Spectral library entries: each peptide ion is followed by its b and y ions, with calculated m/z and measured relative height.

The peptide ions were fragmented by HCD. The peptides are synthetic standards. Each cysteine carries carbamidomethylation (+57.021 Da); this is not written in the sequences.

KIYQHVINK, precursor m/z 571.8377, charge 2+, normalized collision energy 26
147.113; 15 (y1),
242.186; 15 (b2),
261.156; 56 (y2),
374.240; 23 (y3),
385.221; 11 (b6^2+),
451.248; 13 (y7^2+),
498.785; 23 (b8^2+),
507.790; 29 (y8^2+),
533.308; 8 (b4),
610.367; 21 (y5),
670.367; 14 (b5),
738.426; 17 (y6),
769.436; 30 (b6),
882.520; 61 (b7),
901.489; 100 (y7),
996.562; 20 (b8),
1014.573; 43 (y8)

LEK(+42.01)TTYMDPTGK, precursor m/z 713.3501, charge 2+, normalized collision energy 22
147.113; 2 (y1),
204.134; 7 (y2),
243.134; 24 (b2),
305.182; 2 (y3),
402.235; 53 (y4),
413.239; 66 (b3),
514.287; 21 (b4),
517.262; 22 (y5),
592.287; 100 (y10^2+),
615.335; 9 (b5),
648.302; 29 (y6),
656.808; 24 (y11^2+),
778.398; 9 (b6),
811.365; 36 (y7),
909.439; 7 (b7),
912.413; 56 (y8),
1013.461; 88 (y9),
1024.466; 18 (b8),
1183.566; 42 (y10),
1222.566; 3 (b10),
1312.609; 2 (y11)

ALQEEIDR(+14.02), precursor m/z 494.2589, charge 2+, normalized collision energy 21
185.128; 33 (b2),
189.135; 5 (y1),
273.648; 2 (y4^2+),
304.162; 16 (y2),
313.187; 21 (b3),
402.198; 100 (y6^2+),
417.246; 15 (y3),
442.230; 7 (b4),
458.740; 18 (y7^2+),
546.288; 26 (y4),
571.272; 5 (b5),
675.331; 65 (y5),
684.356; 2 (b6),
803.389; 62 (y6)

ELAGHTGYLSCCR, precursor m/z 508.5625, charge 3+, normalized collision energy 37
175.119; 11 (y1),
243.134; 3 (b2),
248.094; 2 (y3^2+),
291.610; 3 (y4^2+),
335.150; 16 (y2),
348.152; 1 (y5^2+),
495.180; 30 (y3),
508.251; 1 (b5),
577.247; 3 (y9^2+),
582.212; 100 (y4),
641.277; 2 (y11^2+),
695.296; 20 (y5),
829.384; 1 (b8),
858.360; 4 (y6),
915.381; 15 (y7),
1016.429; 14 (y8)

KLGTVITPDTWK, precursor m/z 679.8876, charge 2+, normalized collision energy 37
147.113; 28 (y1),
242.186; 12 (b2),
299.208; 7 (b3),
333.192; 32 (y2),
400.255; 4 (b4),
434.240; 39 (y3),
499.324; 8 (b5),
549.267; 7 (y4),
612.408; 9 (b6),
646.320; 100 (y5),
713.456; 12 (b7),
747.367; 32 (y6),
860.451; 19 (y7),
925.535; 8 (b9),
959.520; 9 (y8),
1026.583; 5 (b10),
1060.567; 4 (y9),
1117.589; 21 (y10),
1212.662; 3 (b11),
1230.673; 8 (y11)

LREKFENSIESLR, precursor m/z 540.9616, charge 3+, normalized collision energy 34
175.119; 4 (y1),
264.169; 4 (b4^2+),
270.192; 15 (b2),
288.203; 13 (y2),
337.703; 29 (b5^2+),
375.235; 19 (y3),
399.235; 19 (b3),
402.224; 44 (b6^2+),
459.246; 17 (b7^2+),
502.762; 8 (b8^2+),
504.278; 15 (y4),
527.330; 38 (b4),
617.362; 77 (y5),
674.398; 15 (b5),
704.394; 100 (y6),
754.397; 8 (y12^2+),
803.441; 35 (b6),
818.437; 58 (y7),
917.484; 6 (b7),
947.479; 15 (y8)

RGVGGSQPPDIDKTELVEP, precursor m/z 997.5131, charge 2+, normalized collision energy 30
116.071; 2 (y1),
313.198; 3 (b3),
344.182; 6 (y3),
514.273; 10 (b6),
642.332; 100 (b7),
687.356; 4 (y6),
704.863; 6 (b14^2+),
739.385; 9 (b8),
769.384; 28 (b15^2+),
825.926; 14 (b16^2+),
875.460; 16 (b17^2+),
890.952; 4 (y17^2+),
939.981; 37 (b18^2+),
951.464; 22 (b10),
1064.548; 23 (b11),
1179.575; 23 (b12),
1307.670; 4 (b13),
1352.694; 4 (y12)

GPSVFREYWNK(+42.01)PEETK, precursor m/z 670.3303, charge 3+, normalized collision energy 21
147.113; 3 (y1),
155.081; 12 (b2),
242.114; 11 (b3),
248.160; 6 (y2),
302.153; 6 (y5^2+),
387.206; 4 (y6^2+),
444.227; 15 (y7^2+),
537.267; 6 (y8^2+),
561.772; 19 (b9^2+),
603.298; 72 (y5),
618.798; 13 (y9^2+),
703.846; 40 (b11^2+),
761.370; 15 (y11^2+),
773.394; 19 (b7),
834.904; 91 (y12^2+),
884.439; 36 (y13^2+),
887.447; 29 (y7),
927.955; 100 (y14^2+),
936.457; 11 (b8),
1073.526; 4 (y8),
1236.589; 4 (y9)

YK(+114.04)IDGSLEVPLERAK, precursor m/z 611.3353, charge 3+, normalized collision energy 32
136.074; 7 (imm. Y),
147.113; 3 (y1),
357.219; 35 (y6^2+),
374.251; 2 (y3),
406.208; 4 (b2),
406.753; 3 (y7^2+),
503.294; 7 (y4),
510.753; 2 (b8^2+),
519.293; 6 (b3),
616.378; 9 (y5),
634.320; 1 (b4),
657.357; 4 (y12^2+),
691.341; 1 (b5),
713.430; 100 (y6),
713.899; 5 (y13^2+),
778.373; 16 (b6),
812.499; 10 (y7),
891.457; 15 (b7),
941.541; 6 (y8),
1020.500; 18 (b8),
1119.568; 2 (b9),
1313.706; 1 (y12)

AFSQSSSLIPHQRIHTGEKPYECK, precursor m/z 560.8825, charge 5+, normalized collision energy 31
147.113; 12 (y1),
219.113; 26 (b2),
306.145; 5 (b3),
307.143; 23 (y2),
348.655; 14 (y5^2+),
436.186; 4 (y3),
549.275; 7 (y13^3+),
594.962; 19 (y14^3+),
624.788; 3 (y10^2+),
627.313; 100 (y15^3+),
642.323; 9 (b12^2+),
659.669; 3 (b18^3+),
665.007; 14 (y16^3+),
681.330; 7 (y11^2+),
696.302; 29 (y5),
702.702; 4 (y17^3+),
731.713; 11 (y18^3+),
759.380; 4 (y12^2+),
760.723; 10 (y19^3+),
789.734; 22 (y20^3+),
823.409; 8 (y13^2+),
824.397; 8 (y6),
891.939; 10 (y14^2+),
940.465; 53 (y15^2+),
953.440; 2 (y7),
997.007; 3 (y16^2+),
1010.461; 3 (y8),
1111.509; 4 (y9),
1248.568; 2 (y10)

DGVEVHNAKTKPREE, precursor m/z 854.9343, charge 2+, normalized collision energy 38
173.056; 6 (b2),
272.124; 59 (b3),
401.167; 53 (b4),
433.204; 5 (y3),
500.235; 7 (b5),
530.257; 65 (y4),
536.791; 7 (y9^2+),
605.320; 52 (y10^2+),
637.294; 23 (b6),
654.855; 22 (y11^2+),
658.352; 25 (y5),
719.376; 13 (y12^2+),
751.337; 11 (b7),
759.400; 47 (y6),
797.421; 19 (y14^2+),
822.374; 8 (b8),
887.495; 40 (y7),
950.469; 5 (b9),
958.532; 59 (y8),
1072.575; 100 (y9),
1209.633; 87 (y10),
1308.702; 16 (y11),
1437.745; 9 (y12)

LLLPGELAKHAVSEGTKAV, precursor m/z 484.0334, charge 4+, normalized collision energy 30
118.086; 3 (y1),
189.123; 7 (y2),
227.175; 42 (b2),
317.218; 4 (y3),
340.259; 3 (b3),
346.185; 1 (y7^2+),
475.287; 8 (y5),
499.607; 3 (y15^3+),
499.767; 4 (y10^2+),
531.958; 100 (y16^3+),
563.814; 2 (y11^2+),
569.653; 35 (y17^3+),
599.333; 4 (y12^2+),
604.330; 4 (y6),
655.875; 5 (y13^2+),
691.362; 17 (y7),
720.396; 3 (y14^2+),
748.907; 17 (y15^2+),
790.430; 4 (y8),
797.433; 21 (y16^2+),
861.468; 3 (y9),
998.527; 2 (y10)

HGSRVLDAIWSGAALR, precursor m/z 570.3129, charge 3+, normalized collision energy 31
175.119; 12 (y1),
195.088; 3 (b2),
288.203; 2 (y2),
325.690; 2 (b6^2+),
359.240; 4 (y3),
380.709; 5 (y7^2+),
383.204; 41 (b7^2+),
418.722; 64 (b8^2+),
430.277; 6 (y4),
475.264; 31 (b9^2+),
487.299; 44 (y5),
568.304; 8 (b10^2+),
574.331; 100 (y6),
611.820; 10 (b11^2+),
640.331; 1 (b12^2+),
650.373; 1 (b6),
675.849; 3 (b13^2+),
757.926; 6 (y14^2+),
760.410; 88 (y7),
765.400; 22 (b7),
786.436; 38 (y15^2+),
836.437; 58 (b8),
873.494; 13 (y8),
944.531; 13 (y9),
949.521; 51 (b9)

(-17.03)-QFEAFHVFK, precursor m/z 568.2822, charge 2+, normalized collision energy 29
147.113; 55 (y1),
259.108; 54 (b2),
265.658; 2 (y4^2+),
294.181; 78 (y2),
339.192; 7 (y5^2+),
374.711; 29 (y6^2+),
388.150; 100 (b3),
393.250; 47 (y3),
439.232; 23 (y7^2+),
459.187; 52 (b4),
512.766; 6 (y8^2+),
530.309; 87 (y4),
606.256; 5 (b5),
677.377; 94 (y5),
743.315; 54 (b6),
748.414; 79 (y6),
842.383; 44 (b7),
877.457; 24 (y7),
989.452; 31 (b8)